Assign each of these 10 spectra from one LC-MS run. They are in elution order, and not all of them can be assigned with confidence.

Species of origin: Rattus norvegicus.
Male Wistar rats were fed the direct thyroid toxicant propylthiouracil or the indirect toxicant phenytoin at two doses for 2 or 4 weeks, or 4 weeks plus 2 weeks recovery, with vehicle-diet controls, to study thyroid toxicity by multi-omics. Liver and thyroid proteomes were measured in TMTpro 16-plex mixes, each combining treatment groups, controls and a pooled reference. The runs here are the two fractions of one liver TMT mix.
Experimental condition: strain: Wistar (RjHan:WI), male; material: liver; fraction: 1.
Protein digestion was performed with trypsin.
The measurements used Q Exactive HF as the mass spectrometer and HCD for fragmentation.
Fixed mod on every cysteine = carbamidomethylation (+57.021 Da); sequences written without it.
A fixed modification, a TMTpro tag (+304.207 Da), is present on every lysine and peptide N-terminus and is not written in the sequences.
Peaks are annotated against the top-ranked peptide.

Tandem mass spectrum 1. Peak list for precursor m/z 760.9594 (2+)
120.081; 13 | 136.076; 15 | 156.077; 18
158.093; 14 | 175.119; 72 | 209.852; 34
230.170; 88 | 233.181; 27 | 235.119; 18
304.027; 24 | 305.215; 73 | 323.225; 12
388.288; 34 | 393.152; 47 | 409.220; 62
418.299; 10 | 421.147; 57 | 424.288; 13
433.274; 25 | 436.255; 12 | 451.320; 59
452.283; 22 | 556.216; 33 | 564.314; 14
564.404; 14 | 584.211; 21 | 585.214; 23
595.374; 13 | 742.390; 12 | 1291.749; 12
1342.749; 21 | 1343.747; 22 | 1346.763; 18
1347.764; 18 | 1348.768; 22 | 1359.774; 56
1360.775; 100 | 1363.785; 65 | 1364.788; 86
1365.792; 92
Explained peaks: 175.119 (y_1 +R); 409.220 (y_3 +SF); 452.283 (b_1 +F); 158.093 (y_1-NH3); 424.288 (a_1); 120.081 (imm F); 305.215 (intact tag)
First choice: FKVESFR, probability 90%

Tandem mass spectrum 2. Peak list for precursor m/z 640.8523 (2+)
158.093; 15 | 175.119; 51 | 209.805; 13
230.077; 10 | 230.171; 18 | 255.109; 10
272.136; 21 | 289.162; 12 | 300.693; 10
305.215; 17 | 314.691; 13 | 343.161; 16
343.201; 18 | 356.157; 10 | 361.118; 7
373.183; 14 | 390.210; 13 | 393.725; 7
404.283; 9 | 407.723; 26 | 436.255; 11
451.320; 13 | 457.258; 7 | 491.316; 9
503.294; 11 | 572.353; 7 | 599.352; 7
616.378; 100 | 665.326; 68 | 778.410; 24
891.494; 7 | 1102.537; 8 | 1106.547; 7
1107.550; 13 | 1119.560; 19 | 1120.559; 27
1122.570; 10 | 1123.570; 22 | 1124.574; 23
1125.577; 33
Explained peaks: 175.119 (y_1 +R); 289.162 (y_2 +N); 390.210 (y_3 +T); 503.294 (y_4 +L); 616.378 (y_5 +L); 436.255 (b_1 +M); 665.326 (b_3 +ND); 778.410 (b_4 +L); 891.494 (b_5 +L); 158.093 (y_1-NH3); 272.136 (y_2-NH3); 373.183 (y_3-NH3); 599.352 (y_5-NH3); 230.077 (int ND); 343.161 (int NDL); 305.215 (intact tag)
First choice: MNDLLTNR, probability 99%

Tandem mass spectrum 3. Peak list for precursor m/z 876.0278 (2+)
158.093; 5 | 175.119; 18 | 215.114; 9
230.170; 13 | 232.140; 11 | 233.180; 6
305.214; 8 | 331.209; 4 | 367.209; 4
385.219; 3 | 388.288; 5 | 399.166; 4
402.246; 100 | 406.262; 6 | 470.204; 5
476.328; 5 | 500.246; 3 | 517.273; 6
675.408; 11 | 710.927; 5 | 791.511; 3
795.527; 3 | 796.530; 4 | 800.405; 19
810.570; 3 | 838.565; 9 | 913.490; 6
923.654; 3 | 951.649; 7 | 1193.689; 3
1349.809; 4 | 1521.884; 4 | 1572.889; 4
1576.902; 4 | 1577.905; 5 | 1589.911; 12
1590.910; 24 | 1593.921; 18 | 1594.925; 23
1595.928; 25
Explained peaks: 175.119 (y_1 +R); 232.140 (y_2 +G); 331.209 (y_3 +V); 402.246 (y_4 +A); 517.273 (y_5 +D); 800.405 (y_7 +PW); 913.490 (y_8 +L); 406.262 (b_1 +T); 838.565 (b_2 +K); 951.649 (b_3 +L); 1349.809 (b_6 +PWD); 675.408 (b_6²⁺); 710.927 (b_7²⁺ +A); 158.093 (y_1-NH3); 215.114 (y_2-NH3); 385.219 (y_4-NH3); 500.246 (y_5-NH3); 810.570 (a_2); 923.654 (a_3); 399.166 (int PWD); 470.204 (int PWDA); 305.214 (intact tag)
First choice: TKLPWDAVGR, probability 99%

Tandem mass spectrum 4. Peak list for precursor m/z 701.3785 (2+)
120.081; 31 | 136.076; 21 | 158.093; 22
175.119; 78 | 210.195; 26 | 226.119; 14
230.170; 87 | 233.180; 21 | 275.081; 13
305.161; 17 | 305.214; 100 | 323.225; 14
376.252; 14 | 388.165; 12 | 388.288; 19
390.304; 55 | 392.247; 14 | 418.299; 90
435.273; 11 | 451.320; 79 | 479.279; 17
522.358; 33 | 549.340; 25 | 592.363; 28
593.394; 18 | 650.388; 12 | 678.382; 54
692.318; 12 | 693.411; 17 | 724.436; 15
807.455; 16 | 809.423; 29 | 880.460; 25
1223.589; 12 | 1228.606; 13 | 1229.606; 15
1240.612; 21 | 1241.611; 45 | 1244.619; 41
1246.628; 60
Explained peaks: 175.119 (y_1 +R); 435.273 (y_3 +LF); 392.247 (b_1 +S); 479.279 (b_2 +S); 592.363 (b_3 +L); 693.411 (b_4 +T); 807.455 (b_5 +N); 158.093 (y_1-NH3); 305.161 (y_2-NH3); 692.318 (y_5-NH3); 388.165 (int NCL); 120.081 (imm F); 305.214 (intact tag)
First choice: SSLTNCLFR, probability 99%
Probable co-eluting peptide: IMEMAAK, charge 2, m/z 701.41; its peaks: 451.320 (y_1); 522.358 (y_2); 549.340 (b_2); 593.394 (y_3); 678.382 (b_3); 724.436 (y_4); 809.423 (b_4); 880.460 (b_5)

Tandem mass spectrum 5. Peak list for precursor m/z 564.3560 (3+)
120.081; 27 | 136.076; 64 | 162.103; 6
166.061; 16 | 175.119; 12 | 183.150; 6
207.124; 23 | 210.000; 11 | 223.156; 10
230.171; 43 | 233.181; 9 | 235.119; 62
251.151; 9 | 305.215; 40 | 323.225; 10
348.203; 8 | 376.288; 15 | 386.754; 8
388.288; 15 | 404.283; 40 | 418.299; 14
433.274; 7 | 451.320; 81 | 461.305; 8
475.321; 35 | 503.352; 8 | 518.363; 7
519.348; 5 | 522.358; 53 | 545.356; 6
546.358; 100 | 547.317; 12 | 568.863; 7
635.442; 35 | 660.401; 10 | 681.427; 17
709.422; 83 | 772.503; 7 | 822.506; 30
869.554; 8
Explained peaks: 451.320 (y_1 +K); 522.358 (y_2 +A); 635.442 (y_3 +L); 772.503 (y_4 +H); 386.754 (y_4²⁺); 869.554 (y_5 +P); 404.283 (b_1 +V); 475.321 (b_2 +A); 546.358 (b_3 +A); 709.422 (b_4 +Y); 822.506 (b_5 +I); 376.288 (a_1); 518.363 (a_3); 681.427 (a_4); 207.124 (int PH-CO); 223.156 (int HL-CO); 235.119 (int PH); 251.151 (int HL); 348.203 (int IPH); 136.076 (imm Y); 305.215 (intact tag)
First choice: VAAYIPHLAK, probability 99%

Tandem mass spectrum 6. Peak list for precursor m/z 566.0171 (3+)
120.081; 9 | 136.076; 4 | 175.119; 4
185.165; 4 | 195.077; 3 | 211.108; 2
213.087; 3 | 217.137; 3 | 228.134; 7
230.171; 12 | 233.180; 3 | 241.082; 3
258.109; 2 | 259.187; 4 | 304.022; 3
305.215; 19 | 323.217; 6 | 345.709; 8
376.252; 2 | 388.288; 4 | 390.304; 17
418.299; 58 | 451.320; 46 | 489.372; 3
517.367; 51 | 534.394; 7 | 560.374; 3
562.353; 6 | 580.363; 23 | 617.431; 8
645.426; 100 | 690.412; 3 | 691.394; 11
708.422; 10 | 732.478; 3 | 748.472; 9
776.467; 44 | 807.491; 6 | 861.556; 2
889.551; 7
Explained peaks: 451.320 (y_1 +K); 580.363 (y_2 +E); 708.422 (y_3 +Q); 807.491 (y_4 +V); 418.299 (b_1 +I); 517.367 (b_2 +V); 645.426 (b_3 +Q); 776.467 (b_4 +M); 889.551 (b_5 +L); 562.353 (y_2-H2O); 690.412 (y_3-H2O); 691.394 (y_3-NH3); 345.709 (y_3-H2O²⁺); 390.304 (a_1); 489.372 (a_2); 617.431 (a_3); 748.472 (a_4); 861.556 (a_5); 228.134 (int VQ); 258.109 (int QE); 305.215 (intact tag)
First choice: IVQMLVQEK, probability 99%

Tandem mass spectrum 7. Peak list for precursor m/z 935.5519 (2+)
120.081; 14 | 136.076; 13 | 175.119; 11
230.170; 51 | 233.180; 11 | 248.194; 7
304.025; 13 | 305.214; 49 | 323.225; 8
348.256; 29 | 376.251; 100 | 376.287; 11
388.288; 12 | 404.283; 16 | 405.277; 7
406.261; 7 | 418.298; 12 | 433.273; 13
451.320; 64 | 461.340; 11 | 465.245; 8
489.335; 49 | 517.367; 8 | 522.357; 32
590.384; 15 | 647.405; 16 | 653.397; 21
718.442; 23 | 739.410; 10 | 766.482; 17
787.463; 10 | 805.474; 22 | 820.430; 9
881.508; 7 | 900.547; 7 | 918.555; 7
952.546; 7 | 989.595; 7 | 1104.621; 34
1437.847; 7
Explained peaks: 451.320 (y_1 +K); 522.357 (y_2 +A); 653.397 (y_3 +M); 766.482 (y_4 +I); 881.508 (y_5 +D); 952.546 (y_6 +A); 376.251 (b_1 +A); 489.335 (b_2 +I); 590.384 (b_3 +T); 647.405 (b_4 +G); 718.442 (b_5 +A); 805.474 (b_6 +S); 918.555 (b_7 +L); 989.595 (b_8 +A); 1104.621 (b_9 +D); 739.410 (y_12-NH3²⁺); 787.463 (b_6-H2O); 900.547 (b_7-H2O); 348.256 (a_1); 461.340 (a_2); 305.214 (intact tag)
First choice: AITGASLADIMAK, probability 99%

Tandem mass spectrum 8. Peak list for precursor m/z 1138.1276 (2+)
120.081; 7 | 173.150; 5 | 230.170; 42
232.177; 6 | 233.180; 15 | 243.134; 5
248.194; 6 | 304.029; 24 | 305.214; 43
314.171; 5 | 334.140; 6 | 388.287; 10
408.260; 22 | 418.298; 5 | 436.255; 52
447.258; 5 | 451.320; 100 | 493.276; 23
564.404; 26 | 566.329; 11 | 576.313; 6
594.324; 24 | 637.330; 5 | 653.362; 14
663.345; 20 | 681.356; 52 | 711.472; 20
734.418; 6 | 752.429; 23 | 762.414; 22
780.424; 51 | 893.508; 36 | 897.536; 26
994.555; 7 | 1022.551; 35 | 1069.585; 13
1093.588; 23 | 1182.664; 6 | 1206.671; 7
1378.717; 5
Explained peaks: 451.320 (y_1 +K); 564.404 (y_2 +I); 711.472 (y_3 +F); 897.536 (y_5 +GE); 1069.585 (y_7 +GD); 1182.664 (y_8 +L); 436.255 (b_1 +M); 493.276 (b_2 +G); 594.324 (b_3 +T); 681.356 (b_4 +S); 780.424 (b_5 +V); 893.508 (b_6 +L); 1022.551 (b_7 +E); 1093.588 (b_8 +A); 1206.671 (b_9 +L); 1378.717 (b_11 +GD); 994.555 (y_6-H2O); 576.313 (b_3-H2O); 663.345 (b_4-H2O); 762.414 (b_5-H2O); 408.260 (a_1); 566.329 (a_3); 653.362 (a_4); 752.429 (a_5); 243.134 (int LE); 314.171 (int LEA); 334.140 (int GEF); 120.081 (imm F); 305.214 (intact tag)
First choice: MGTSVLEALGDGEFIK, probability 99%

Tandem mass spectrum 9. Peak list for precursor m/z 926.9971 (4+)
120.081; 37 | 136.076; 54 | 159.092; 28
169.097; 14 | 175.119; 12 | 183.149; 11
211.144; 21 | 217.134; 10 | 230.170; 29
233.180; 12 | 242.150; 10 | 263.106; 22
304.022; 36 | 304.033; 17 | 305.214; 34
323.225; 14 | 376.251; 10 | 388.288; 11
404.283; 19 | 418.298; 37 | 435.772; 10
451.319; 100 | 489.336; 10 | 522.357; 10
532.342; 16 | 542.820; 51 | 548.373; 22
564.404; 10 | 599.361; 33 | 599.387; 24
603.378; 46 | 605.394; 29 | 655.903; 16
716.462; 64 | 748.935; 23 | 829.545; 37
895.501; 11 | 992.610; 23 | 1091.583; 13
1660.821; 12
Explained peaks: 175.119 (y_1 +R); 599.387 (y_5); 1091.583 (y_9); 1660.821 (y_14); 404.283 (b_1 +V); 532.342 (b_2 +Q); 603.378 (b_3 +A); 716.462 (b_4 +L); 829.545 (b_5 +I); 992.610 (b_6 +Y); 136.076 (imm Y); 305.214 (intact tag)
First choice: VQALIYPALQALDMNVPSQQENSQYPLLTR, probability 90%

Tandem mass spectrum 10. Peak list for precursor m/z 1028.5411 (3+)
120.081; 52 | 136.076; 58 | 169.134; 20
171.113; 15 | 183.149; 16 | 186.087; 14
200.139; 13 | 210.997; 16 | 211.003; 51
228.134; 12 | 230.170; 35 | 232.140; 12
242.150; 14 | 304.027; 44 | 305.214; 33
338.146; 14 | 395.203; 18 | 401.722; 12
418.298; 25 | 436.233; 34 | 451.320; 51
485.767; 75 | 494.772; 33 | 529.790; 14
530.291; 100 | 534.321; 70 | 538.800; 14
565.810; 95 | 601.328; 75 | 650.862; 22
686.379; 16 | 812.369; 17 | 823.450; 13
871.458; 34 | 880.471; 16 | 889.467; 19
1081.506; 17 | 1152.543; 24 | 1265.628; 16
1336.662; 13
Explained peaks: 232.140 (y_2 +GR); 395.203 (y_3 +Y); 812.369 (y_7); 534.321 (b_3 +SAA); 889.467 (b_8); 1081.506 (y_10-CH4SO); 1152.543 (y_11-CH4SO); 1265.628 (y_12-CH4SO); 1336.662 (y_13-CH4SO); 871.458 (b_8-H2O); 136.076 (imm Y); 305.214 (intact tag)
First choice: SAAPGGGSVAAAVAALGAALASM[Oxidation]VGQMTYGR, probability 60%